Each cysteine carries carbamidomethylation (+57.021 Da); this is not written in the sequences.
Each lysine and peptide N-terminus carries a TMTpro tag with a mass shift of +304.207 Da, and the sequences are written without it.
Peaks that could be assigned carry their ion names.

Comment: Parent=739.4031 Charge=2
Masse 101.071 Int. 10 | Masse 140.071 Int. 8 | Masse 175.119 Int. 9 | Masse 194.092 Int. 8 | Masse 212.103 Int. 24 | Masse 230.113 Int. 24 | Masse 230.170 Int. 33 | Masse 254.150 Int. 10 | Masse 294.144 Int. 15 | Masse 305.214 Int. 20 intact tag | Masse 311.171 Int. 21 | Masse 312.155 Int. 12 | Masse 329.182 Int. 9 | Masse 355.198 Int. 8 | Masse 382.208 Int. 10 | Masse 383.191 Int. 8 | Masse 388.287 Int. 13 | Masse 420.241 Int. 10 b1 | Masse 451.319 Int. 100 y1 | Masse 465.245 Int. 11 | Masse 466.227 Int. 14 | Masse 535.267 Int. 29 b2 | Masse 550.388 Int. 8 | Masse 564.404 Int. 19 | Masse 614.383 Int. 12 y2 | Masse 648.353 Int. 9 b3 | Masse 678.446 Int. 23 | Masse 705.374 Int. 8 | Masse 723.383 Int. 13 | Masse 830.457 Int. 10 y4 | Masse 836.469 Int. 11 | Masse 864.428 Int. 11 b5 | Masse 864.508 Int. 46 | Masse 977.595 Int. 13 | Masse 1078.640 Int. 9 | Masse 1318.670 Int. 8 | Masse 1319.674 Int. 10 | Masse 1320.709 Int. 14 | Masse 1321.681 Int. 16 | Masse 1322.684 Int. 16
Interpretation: DDISEYK [very strong]
PTMs: only the fixed ones
Chemical formula: C53[13C]14H106N10[15N]4O22
Precursor mass error: -2.8 ppm
Matched intensity: 30%
Cleavages seen: 5 of 6
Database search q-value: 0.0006

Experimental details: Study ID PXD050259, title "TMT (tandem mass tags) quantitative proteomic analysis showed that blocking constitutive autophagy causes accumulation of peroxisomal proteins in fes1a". The sample derives from Arabidopsis thaliana. Sample details: material: seedlings; medium: MS solid medium. Proteolytic enzyme: trypsin. Instrument: Q Exactive HF; fragmentation: HCD.